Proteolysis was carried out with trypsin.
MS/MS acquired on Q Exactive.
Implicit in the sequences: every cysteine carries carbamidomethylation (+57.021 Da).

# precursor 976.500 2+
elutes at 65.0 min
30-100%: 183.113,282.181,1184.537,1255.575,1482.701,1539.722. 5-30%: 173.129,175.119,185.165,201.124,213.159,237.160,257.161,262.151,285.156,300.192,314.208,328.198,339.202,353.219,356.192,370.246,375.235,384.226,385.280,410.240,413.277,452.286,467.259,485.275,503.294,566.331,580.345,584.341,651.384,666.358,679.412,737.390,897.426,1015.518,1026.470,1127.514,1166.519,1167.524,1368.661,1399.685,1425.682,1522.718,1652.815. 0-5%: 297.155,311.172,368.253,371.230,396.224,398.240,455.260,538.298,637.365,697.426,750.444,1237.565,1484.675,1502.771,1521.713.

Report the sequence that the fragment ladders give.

A precursor at m/z 976.500 with charge 2+ means a neutral mass of 1950.985 Da.

y series | from C-terminus | start H2O + H+ (19.018):
y1 175.119: +156.101 = R
y2 262.151: +87.032 = S
y3 375.235: +113.084 = L/I
y4 503.294: +128.059 = Q
y5 666.358: +163.064 = Y
y6 737.390: +71.032 = A
y7 897.426: +160.036 = C(+57.02)
y8 1026.470: +129.044 = E
y9 1127.514: +101.044 = T
y10 1184.537: +57.023 = G
y11 1255.575: +71.038 = A
y12 1368.661: +113.086 = L/I
y13 1425.682: +57.021 = G
y14 1482.701: +57.019 = G
y15 1539.722: +57.021 = G
y16 1652.815: +113.093 = L/I
The last y ion falls 299.18 short of MH+, which corresponds to a gap, perhaps L/I + W

b series from the N-terminal end, starting value H+ (1.007):
b2 201.124: +200.117 = a gap, perhaps L/I + S, or T + V
b3 300.192: +99.068 = V
b4 413.277: +113.085 = L/I
b? 584.341: +171.064 = a gap, perhaps G + N
b? 697.426: +113.085 = L/I

Together the steps give {200.117}VLGGGLAGTECAYQLSR, with each open stretch written as its mass. Leu and Ile weigh the same, so both are written L.

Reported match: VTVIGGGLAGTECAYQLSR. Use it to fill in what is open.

The gap of 200.117 is VT, calculated 200.116.
The peptide's calculated mass is 1950.983 Da.

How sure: near certain, 99%
Explained peaks: 173.129 is a2, 175.119 is y1, 183.113 is b2-H2O, 185.165 is internal-VI-CO, 201.124 is b2, 213.159 is internal-VI, 262.151 is y2, 282.181 is b3-H2O, 285.156 is internal-IGGG, 300.192 is b3, 314.208 is internal-TVI, 371.230 is internal-TVIG, 375.235 is y3, 385.280 is a4, 413.277 is b4, 452.286 is b5-H2O, 503.294 is y4, 566.331 is b7-H2O, 584.341 is b7, 666.358 is y5, 679.412 is b8-H2O, 697.426 is b8, 737.390 is y6, 750.444 is b9-H2O, 897.426 is y7, 1026.470 is y8, 1127.514 is y9, 1166.519 is y10-H2O, 1167.524 is y10-H2O isotope, 1184.537 is y10, 1237.565 is y11-H2O, 1255.575 is y11, 1368.661 is y12, 1425.682 is y13, 1482.701 is y14, 1521.713 is y15-H2O, 1539.722 is y15, 1652.815 is y16